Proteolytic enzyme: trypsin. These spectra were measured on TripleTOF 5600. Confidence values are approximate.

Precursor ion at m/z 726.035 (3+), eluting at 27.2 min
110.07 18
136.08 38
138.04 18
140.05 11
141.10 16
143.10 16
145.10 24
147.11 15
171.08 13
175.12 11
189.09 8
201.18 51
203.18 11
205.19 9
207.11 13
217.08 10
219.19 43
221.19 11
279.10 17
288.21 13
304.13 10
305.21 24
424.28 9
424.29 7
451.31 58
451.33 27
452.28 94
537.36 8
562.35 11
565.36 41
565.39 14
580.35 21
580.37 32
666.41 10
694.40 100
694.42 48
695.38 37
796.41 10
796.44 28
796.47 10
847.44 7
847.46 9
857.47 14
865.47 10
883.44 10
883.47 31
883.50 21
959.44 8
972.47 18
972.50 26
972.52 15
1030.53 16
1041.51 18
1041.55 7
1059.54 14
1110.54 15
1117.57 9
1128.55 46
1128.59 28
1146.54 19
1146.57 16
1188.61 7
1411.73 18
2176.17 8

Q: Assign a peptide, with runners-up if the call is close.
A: [iTRAQ8plex]-FIEYDSSFSTDEK[iTRAQ8plex], 99%

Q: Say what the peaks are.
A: 694.40 -> b3 | 452.28 -> b1 | 451.31 -> y1 | 1128.55 -> b7-H2O | 565.36 -> b2 | 136.08 -> Y immonium | 695.38 -> y3 | 580.37 -> y2 | 883.47 -> y5 | 796.44 -> y4 | 972.50 -> b5 | 1041.51 -> b6-H2O | 279.10 -> internal-YD | 1030.53 -> y6 | 1146.57 -> b7 | 857.47 -> b4 | 1059.54 -> b6 | 171.08 -> internal-ST-H2O | 562.35 -> y2-H2O | 666.41 -> a3 | 865.47 -> y5-H2O | 1117.57 -> y7 | 189.09 -> internal-ST | 424.29 -> a1

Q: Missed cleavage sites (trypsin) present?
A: The peptide contains none.

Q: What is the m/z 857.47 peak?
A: The signal at m/z 857.47 is annotated b4: the first 4 residues (FIEY), charge 1+.

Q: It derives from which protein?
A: peptidylprolyl isomerase (Ahy_A04g019835, A0A445DGU8), residues 426 to 438.